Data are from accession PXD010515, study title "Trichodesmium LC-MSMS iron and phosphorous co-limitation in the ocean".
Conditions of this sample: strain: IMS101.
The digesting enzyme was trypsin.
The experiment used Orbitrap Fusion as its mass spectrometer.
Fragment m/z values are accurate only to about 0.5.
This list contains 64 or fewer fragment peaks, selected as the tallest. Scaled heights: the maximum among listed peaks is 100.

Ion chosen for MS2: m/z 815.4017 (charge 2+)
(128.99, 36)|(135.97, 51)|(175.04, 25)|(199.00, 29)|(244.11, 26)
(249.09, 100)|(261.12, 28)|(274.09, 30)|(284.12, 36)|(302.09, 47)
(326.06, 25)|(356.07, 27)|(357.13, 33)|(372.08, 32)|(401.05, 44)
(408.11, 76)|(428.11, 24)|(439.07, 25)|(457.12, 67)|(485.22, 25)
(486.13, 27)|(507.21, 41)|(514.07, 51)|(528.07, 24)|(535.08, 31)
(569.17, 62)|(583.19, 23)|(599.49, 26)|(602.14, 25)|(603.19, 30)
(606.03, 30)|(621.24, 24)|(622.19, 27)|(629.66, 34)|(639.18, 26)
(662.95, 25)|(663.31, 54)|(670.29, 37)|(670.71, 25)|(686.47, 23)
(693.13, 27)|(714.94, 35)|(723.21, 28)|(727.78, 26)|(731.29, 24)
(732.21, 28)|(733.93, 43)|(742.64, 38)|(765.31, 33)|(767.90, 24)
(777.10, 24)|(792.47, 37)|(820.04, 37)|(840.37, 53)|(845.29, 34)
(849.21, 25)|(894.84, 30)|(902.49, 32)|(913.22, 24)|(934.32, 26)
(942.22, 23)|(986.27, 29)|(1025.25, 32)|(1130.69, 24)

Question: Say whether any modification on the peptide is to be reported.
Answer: Modified: yes (cyclisation to pyroglutamate on the N-terminus and oxidation on M7).

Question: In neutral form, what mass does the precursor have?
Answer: Neutral mass = 2 × (m/z − 1.00728) = 1628.789 Da.

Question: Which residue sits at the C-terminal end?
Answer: Lysine (K).

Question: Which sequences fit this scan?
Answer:
  (-17.03)-QPYIASM(+15.99)GIYVFNK (very high, 99%)

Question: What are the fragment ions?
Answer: 128.99 y1-H2O | 135.97 Imm-Y | 244.11 y2-NH3 | 261.12 y2 | 372.08 b3 | 408.11 y3 | 485.22 b4 | 507.21 y4 | 670.29 y5 | 765.31 y6-H2O | 840.37 y7

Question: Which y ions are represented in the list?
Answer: y2, y3, y4, y5 and y7.